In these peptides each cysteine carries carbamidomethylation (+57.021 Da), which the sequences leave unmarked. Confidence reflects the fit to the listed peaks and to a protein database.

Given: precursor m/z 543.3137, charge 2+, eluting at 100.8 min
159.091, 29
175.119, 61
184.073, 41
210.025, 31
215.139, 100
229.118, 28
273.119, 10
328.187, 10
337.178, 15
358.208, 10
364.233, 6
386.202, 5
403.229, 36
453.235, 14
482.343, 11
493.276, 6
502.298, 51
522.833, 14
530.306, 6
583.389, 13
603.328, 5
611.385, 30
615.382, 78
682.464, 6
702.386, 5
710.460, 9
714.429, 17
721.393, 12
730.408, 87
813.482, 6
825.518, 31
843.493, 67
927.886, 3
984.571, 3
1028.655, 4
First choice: EIIDIVLDR (prob. 0.50); alternatively EIIDLVLDR (prob. 0.50)
Leucine and isoleucine cannot be told apart here.
Precursor neutral mass: 1084.613 Da
Explained peaks for the first candidate: 175.119 (y1), 403.229 (y3), 502.298 (y4), 615.382 (y5), 730.408 (y6), 843.493 (y7), 273.119 (y2-NH3), 386.202 (y3-NH3), 453.235 (b4-H2O), 215.139 (a2), 229.118 (int ID), 328.187 (int DIV)

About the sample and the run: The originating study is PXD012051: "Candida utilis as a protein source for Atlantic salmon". The sample material stems from Salmo salar. Sample details: material: blood plasma. Peptides were produced with trypsin as the protease. Acquisition was done on Q Exactive.